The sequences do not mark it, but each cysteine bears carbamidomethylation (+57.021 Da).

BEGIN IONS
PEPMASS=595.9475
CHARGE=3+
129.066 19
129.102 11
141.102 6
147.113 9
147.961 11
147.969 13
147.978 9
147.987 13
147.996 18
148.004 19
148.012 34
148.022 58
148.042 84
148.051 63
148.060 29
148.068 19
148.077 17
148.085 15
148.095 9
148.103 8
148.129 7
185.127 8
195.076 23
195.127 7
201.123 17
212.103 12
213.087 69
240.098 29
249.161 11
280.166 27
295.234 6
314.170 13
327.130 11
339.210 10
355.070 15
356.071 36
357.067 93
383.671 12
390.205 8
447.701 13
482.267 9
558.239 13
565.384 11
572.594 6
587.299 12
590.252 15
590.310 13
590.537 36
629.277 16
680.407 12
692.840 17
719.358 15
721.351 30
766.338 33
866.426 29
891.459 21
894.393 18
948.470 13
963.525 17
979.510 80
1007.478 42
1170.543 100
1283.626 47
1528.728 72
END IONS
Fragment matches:
185.127	y1
314.170	y2
558.239	y4
629.277	y5
766.338	y6
383.671	y6^2
894.393	y7
447.701	y7^2
1007.478	y8
1170.543	y9
1283.626	y10
692.840	y11^2
721.351	y12^2
1528.728	y13
240.098	b2-18
327.130	b3-18
Best match: EQSGTIYLQHADEER[+10.0083]
Estimated confidence: almost certain
Could also be: n/a
PTMs: a heavy SILAC label on R15; Intensity explained: 30%; Backbone bonds with an ion: 12 of 14; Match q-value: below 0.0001

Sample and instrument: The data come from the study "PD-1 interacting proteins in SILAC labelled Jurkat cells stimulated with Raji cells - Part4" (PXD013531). This one is from Homo sapiens. The sample: strain: Jurkat T cells with heavy-labelled Raji B cells; material: PD-1-OST affinity-purified complexes from cell lysate; extract: Strep-Tactin affinity purification. Cleaved with trypsin. The mass spectrometer was Orbitrap Fusion Lumos. Peaks come from MaxQuant's processed lists, in which most multiply charged fragments are given as 1+.